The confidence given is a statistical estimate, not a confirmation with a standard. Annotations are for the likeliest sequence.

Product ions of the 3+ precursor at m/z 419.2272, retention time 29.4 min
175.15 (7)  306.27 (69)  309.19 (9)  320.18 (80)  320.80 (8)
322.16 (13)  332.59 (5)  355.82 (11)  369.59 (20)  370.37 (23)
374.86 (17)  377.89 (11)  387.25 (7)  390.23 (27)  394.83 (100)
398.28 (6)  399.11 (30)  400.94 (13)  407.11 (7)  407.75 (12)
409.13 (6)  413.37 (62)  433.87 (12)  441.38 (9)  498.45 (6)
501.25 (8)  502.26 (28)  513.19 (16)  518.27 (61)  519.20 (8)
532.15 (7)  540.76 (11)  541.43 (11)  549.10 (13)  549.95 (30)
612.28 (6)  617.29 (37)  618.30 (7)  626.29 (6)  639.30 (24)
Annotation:
175.15: y1
390.23: y3
518.27: y4
617.29: y5
309.19: y5(2+)
377.89: y6(2+)
502.26: b3
639.30: b4
320.18: b4(2+)
369.59: b5(2+)
433.87: b6(2+)
541.43: b8(2+)
501.25: y4-NH3
413.37: prec-H2O(3+)
519.20: y4 M+1
618.30: y5 M+1
Interpretation: [TMT6plex]-QSGHVQSQR [0.95]
Elemental formula: C48[13C]4H87N18[15N]O17
Calculated monoisotopic mass: 1254.6632 Da
Error: -2.7 ppm
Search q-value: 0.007
Precursor neutral mass: 1254.660 Da
Residues the ladder does not order: Q1-G3, S7-Q8

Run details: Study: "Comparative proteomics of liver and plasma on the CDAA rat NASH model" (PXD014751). The sample originates from Rattus norvegicus. Experimental condition: strain: Han Wistar (RjHan:WI); time: 12 weeks on diet; diet: CDAA and CSAA animals mixed in one TMT plex. The digestion used trypsin. Which instrument and fragmentation? Orbitrap Fusion Lumos and CID. Fragments were measured at unit resolution, so match them within 0.5 m/z.